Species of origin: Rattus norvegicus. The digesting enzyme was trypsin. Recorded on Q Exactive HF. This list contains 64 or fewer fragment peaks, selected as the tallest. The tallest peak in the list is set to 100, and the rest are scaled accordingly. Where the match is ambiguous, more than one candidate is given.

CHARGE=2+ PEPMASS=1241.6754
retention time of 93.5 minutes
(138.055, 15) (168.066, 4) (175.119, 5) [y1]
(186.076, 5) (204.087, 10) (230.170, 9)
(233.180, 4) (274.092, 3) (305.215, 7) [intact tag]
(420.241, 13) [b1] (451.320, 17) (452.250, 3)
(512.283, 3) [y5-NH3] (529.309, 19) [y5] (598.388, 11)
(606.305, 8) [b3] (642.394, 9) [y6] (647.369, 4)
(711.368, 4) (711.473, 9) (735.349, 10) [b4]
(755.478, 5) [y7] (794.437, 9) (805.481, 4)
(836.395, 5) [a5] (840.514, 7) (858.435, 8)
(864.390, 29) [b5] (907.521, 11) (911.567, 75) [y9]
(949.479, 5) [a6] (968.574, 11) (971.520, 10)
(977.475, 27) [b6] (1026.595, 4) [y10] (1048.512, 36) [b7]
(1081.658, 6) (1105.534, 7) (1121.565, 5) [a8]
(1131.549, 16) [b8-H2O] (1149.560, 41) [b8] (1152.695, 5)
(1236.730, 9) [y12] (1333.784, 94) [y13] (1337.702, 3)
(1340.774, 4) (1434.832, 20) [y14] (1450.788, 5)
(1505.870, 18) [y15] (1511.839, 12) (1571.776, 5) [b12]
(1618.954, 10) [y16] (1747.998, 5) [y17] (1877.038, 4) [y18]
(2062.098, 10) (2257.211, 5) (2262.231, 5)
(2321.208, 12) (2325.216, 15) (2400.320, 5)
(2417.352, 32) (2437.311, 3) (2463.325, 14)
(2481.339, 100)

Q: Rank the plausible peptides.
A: (tmtpro)-DGEEELATPPLDGVILPGVTR
Probability: 99%
Likely interfering peptide: (tmtpro)-M(ox)SATFIGNSTAIQELFK(tmtpro) [z=2] - 451.320 (y1) | 598.388 (y2) | 711.368 (b4) | 711.473 (y3) | 840.514 (y4) | 858.435 (b5) | 968.574 (y5) | 971.520 (b6) | 1081.658 (y6) | 1152.695 (y7) | 1340.774 (y9) | 1511.839 (y11)